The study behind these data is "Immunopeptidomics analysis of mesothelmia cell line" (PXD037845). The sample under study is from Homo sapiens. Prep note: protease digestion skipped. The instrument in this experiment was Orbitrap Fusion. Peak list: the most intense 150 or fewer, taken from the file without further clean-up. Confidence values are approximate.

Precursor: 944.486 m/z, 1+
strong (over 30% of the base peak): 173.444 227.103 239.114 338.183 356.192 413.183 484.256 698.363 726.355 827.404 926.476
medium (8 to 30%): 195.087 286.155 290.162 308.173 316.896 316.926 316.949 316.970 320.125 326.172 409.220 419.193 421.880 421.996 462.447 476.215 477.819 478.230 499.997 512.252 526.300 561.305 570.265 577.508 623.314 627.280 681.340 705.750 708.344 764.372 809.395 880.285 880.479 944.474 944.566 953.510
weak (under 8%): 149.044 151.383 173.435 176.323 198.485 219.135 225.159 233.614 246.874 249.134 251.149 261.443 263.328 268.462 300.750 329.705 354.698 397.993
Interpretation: GVFDGLHTV, confident
Mods: none
Bond coverage: 5 of 8
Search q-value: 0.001
Protein match: Biotinidase (BTD, P43251)
Residues: 441-449
Species: Homo sapiens
Measured neutral mass: 943.479 Da
Assignments:
219.135 y(2)
308.173 internal-GLH
320.125 internal-FDG
338.183 y(3)-H2O
356.192 y(3)
409.220 internal-GLHT
419.193 b(4)
476.215 b(5)
526.300 y(5)
623.314 y(6)-H2O
698.363 a(7)
708.344 b(7)-H2O
726.355 b(7)
809.395 b(8)-H2O
827.404 b(8)
926.476 parent-H2O